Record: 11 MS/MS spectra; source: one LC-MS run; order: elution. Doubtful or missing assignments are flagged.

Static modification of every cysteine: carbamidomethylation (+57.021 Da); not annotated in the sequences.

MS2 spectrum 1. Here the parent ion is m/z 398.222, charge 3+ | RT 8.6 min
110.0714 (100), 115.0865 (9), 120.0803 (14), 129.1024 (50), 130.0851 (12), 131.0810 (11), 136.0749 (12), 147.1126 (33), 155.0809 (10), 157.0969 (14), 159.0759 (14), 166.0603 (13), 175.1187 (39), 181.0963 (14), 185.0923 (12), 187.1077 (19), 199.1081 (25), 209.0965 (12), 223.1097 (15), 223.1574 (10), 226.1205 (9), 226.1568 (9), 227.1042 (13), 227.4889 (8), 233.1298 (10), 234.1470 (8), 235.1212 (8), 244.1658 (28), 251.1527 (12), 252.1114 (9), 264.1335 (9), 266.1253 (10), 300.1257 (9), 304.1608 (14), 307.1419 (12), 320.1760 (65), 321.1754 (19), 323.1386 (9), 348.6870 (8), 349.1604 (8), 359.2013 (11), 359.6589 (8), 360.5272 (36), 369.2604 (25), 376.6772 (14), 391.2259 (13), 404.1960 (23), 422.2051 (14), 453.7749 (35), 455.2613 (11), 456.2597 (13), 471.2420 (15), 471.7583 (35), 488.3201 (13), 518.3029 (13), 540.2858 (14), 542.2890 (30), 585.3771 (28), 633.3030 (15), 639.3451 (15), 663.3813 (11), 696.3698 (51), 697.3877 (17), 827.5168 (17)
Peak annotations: none
Candidate peptides: unassigned

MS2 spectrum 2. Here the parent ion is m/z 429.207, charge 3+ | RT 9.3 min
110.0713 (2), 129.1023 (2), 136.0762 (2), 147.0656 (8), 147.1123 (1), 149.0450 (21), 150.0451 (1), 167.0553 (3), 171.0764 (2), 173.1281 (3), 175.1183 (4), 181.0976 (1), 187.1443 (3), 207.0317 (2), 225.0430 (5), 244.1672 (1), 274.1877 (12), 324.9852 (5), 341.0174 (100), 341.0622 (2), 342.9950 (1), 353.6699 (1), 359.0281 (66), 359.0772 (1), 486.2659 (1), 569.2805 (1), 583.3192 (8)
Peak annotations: none
Candidate peptides: unknown

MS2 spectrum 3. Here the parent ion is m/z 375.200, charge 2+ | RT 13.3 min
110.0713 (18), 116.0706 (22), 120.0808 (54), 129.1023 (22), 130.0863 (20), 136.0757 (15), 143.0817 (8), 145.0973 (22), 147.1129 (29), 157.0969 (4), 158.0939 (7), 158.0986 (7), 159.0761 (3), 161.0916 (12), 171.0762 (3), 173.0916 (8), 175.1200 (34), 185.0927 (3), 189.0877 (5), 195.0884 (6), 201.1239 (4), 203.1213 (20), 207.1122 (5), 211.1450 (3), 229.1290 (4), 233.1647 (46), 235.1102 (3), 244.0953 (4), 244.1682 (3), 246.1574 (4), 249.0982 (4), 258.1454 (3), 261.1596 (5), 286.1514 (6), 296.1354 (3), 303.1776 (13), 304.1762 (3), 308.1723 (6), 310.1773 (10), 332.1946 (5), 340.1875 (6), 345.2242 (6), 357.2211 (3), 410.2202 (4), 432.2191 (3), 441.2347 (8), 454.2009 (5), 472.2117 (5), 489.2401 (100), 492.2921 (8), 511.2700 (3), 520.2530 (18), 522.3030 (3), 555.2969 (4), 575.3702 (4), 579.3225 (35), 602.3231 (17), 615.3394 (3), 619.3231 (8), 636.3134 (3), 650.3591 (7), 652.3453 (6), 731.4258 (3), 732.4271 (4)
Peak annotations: {"immonium F": 120.0808, "y1-NH3+": 158.0939, "y1+": 175.1200, "y2-NH3+": 229.1290, "a2+": 233.1647, "y2+": 246.1574, "b2+": 261.1596, "y3-NH3+": 286.1514, "y3+": 303.1776, "y4+": 432.2191, "y5-NH3+": 472.2117, "y5+": 489.2401, "y6+": 602.3231}
Candidate peptides:
1) FIGEGAR [0.95]
Species: Bos taurus
Stretches of unproven order: none

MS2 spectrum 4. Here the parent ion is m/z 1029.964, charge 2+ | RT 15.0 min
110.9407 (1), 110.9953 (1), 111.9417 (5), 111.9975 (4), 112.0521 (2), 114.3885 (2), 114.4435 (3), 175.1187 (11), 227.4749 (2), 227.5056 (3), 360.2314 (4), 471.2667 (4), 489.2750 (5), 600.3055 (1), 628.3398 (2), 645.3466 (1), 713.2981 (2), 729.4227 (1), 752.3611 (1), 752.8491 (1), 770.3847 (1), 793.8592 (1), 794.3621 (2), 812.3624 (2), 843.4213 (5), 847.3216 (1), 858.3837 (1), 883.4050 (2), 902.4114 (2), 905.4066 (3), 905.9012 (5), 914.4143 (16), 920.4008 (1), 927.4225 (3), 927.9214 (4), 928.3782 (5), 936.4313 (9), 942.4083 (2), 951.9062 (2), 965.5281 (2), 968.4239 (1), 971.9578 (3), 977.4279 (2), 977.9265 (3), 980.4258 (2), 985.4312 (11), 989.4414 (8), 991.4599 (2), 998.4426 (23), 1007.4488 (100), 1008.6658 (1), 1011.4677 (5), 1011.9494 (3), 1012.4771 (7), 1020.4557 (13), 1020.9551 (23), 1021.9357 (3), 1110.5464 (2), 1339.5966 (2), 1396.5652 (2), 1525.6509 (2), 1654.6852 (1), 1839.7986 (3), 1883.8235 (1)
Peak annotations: none
Candidate peptides: unidentified

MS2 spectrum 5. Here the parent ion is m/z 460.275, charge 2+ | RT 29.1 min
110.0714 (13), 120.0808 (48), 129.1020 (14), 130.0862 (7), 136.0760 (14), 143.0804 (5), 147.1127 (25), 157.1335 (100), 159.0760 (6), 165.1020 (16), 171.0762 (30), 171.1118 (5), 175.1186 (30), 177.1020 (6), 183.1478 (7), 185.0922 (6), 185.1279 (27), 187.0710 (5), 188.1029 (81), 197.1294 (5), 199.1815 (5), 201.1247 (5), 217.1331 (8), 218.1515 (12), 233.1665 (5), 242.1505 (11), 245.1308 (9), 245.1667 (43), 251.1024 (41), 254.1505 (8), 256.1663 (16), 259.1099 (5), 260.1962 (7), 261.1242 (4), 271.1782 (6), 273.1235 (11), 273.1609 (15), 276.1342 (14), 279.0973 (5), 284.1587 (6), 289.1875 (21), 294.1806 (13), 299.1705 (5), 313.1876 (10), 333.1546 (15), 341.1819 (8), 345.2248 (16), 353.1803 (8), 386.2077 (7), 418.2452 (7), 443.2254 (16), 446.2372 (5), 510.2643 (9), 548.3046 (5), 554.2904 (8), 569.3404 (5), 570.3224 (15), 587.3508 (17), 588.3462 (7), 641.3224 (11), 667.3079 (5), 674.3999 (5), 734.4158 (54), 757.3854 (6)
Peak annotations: {"immonium F": 120.0808, "y1-H2O+": 129.1020, "y1-NH3+": 130.0862, "y1+": 147.1127, "a2+": 157.1335, "b2+": 185.1279, "y2-NH3+": 201.1247, "y2+": 218.1515, "internal GIA": 242.1505, "internal IAA": 256.1663, "y3-H2O+": 271.1782, "y3+": 289.1875, "y6++": 294.1806, "internal QGI": 299.1705, "internal GIAA": 313.1876, "internal FQG": 333.1546, "b4-NH3+": 443.2254, "internal IFQG": 446.2372, "y6-NH3+": 570.3224, "y6+": 587.3508, "y7+": 734.4158}
Candidate peptides:
1) AIFQGIAAK with an M+1 precursor [0.75]

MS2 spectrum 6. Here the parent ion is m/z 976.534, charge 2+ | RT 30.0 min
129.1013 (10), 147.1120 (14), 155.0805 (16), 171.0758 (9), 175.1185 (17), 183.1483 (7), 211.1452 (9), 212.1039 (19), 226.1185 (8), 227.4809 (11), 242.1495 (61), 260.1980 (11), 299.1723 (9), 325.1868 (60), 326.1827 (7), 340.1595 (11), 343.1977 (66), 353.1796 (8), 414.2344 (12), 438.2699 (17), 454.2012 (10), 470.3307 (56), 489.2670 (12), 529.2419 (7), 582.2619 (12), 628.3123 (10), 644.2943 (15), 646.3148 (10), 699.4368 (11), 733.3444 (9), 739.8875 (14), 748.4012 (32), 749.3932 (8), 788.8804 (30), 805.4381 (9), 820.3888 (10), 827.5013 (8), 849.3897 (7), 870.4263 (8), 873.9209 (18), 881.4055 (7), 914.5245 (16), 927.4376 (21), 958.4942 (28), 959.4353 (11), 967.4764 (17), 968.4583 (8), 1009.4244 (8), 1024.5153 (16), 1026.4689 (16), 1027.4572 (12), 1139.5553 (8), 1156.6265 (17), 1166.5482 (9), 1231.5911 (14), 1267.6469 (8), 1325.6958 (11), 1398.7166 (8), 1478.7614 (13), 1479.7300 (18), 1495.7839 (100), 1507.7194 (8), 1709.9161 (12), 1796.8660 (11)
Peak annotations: none
Candidate peptides: no confident match

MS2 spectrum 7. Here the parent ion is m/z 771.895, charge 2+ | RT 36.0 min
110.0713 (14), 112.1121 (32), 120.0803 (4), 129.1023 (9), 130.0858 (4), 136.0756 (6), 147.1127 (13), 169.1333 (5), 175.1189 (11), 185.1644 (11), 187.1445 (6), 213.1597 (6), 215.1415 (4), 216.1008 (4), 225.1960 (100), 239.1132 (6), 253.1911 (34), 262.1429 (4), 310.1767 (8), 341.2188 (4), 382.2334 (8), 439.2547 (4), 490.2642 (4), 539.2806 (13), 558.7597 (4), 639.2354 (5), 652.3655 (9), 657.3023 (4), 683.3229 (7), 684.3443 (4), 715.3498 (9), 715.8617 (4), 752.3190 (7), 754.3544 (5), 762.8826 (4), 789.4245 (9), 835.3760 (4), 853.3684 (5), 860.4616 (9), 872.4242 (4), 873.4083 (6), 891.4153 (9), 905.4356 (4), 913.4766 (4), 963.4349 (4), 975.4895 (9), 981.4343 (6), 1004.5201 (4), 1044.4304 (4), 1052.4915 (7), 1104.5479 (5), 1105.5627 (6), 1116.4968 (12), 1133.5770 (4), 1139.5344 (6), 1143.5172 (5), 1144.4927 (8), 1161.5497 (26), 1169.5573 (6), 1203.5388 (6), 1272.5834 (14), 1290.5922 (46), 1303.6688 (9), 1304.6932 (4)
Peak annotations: none
Candidate peptides: none found

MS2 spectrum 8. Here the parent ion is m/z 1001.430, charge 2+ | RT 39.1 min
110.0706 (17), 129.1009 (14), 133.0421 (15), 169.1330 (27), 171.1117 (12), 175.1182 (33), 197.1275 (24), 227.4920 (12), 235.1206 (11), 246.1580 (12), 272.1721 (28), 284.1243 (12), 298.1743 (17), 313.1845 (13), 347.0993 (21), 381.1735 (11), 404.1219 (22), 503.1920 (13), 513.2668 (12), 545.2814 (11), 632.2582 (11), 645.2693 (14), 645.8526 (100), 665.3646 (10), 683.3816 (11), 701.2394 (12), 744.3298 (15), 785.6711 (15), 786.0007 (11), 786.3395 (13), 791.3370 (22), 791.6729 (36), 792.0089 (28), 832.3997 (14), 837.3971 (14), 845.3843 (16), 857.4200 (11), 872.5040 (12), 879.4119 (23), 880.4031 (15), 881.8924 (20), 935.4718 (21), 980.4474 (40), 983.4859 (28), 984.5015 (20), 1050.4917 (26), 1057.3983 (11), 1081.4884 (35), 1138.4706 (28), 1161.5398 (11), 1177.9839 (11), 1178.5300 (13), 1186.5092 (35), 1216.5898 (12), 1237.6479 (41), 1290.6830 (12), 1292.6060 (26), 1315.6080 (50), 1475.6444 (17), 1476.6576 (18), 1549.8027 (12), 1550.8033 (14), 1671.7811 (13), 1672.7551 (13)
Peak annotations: none
Candidate peptides: not identified

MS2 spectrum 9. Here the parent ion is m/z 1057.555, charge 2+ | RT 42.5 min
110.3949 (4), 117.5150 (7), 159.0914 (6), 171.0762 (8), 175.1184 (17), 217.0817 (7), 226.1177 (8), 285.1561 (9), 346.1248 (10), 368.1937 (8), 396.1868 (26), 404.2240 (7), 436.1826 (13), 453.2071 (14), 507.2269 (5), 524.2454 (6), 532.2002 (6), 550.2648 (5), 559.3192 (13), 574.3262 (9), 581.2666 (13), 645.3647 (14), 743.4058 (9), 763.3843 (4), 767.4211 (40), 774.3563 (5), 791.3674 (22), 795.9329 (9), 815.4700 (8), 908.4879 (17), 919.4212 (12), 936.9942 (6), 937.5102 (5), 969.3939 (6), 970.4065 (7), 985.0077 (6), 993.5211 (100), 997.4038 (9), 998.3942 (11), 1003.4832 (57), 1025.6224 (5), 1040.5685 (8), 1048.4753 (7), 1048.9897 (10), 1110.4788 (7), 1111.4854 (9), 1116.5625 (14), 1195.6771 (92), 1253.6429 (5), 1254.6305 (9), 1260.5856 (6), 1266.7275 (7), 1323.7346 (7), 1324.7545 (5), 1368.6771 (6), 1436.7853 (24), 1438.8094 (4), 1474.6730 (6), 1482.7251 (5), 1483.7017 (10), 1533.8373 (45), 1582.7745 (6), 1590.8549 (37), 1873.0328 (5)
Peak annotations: none
Candidate peptides: not identified
A peptide near this m/z would explain some peaks: SEEWVDNHLPMTDAELAR/2 at m/z 1056.98, with y1+ 175.1184, b2+ 217.0817, b3+ 346.1248, b4+ 532.2002, y5+ 559.3192, b8+ 997.4038, y9+ 1003.4832, b9+ 1110.4788

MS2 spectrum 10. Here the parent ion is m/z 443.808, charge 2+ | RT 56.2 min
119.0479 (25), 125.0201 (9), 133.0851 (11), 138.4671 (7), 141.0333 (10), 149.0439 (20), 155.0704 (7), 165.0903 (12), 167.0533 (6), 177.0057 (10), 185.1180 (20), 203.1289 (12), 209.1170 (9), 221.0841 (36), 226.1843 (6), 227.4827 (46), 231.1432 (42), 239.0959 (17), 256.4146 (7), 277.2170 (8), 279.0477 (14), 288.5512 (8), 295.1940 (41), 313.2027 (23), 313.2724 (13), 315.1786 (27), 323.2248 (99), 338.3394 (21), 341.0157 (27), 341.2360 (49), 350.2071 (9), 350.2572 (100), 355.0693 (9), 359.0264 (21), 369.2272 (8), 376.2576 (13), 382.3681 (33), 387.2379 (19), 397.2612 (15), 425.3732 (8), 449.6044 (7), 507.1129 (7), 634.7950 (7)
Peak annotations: none
Candidate peptides: no confident match

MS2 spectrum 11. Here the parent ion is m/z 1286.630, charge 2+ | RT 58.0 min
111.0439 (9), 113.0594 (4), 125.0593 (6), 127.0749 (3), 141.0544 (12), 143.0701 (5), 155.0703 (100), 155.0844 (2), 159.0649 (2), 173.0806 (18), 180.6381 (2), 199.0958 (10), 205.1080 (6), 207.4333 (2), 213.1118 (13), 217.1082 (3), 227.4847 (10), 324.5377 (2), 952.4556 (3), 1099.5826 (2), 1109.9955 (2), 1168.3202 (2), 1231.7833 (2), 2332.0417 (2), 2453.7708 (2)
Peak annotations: none
Candidate peptides: no peptide assigned

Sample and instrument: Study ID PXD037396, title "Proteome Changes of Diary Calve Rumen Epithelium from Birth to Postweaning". Species: Bos taurus. Conditions of this sample: strain: Holstein; material: rumen epithelium. Digested with trypsin. Acquisition details: instrument Q Exactive HF, fragmentation HCD.